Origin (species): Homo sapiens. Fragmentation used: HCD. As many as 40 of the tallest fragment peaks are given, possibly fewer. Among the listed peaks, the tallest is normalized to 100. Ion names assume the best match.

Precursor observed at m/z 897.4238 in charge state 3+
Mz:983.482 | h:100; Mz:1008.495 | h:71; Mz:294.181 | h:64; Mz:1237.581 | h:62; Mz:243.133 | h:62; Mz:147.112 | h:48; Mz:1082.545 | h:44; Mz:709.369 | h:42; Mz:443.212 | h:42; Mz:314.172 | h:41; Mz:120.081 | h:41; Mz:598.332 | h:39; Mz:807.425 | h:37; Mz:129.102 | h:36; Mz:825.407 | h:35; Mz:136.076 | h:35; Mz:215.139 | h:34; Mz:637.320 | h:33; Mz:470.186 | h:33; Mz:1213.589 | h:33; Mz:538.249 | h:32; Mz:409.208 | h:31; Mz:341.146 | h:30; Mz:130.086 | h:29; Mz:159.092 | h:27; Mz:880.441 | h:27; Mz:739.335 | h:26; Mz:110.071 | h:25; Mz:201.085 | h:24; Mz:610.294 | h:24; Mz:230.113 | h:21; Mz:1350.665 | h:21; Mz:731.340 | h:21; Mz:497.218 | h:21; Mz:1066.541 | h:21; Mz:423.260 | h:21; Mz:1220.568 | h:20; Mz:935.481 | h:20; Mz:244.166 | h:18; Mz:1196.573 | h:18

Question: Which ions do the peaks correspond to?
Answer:
147.11  y1
423.26  y3
825.41  y6
983.48  y8
1082.55  y9
1213.59  y10
497.22  b4
610.29  b5
709.37  b6
880.44  b8
1008.50  b9
1220.57  b11
739.34  b13 2+
129.10  y1-H2O
130.09  y1-NH3
1196.57  y10-NH3
341.15  internal-QPD
470.19  internal-PDQE
110.07  imm H
136.08  imm Y
159.09  imm W

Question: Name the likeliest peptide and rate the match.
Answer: MIDHIVGNQPDQEMVSASEWYLK
Match confidence: secure, 99%

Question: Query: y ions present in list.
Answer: y1, y3, y6, y8, y9 and y10.

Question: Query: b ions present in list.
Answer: b4, b5, b6, b8, b9, b11 and b13.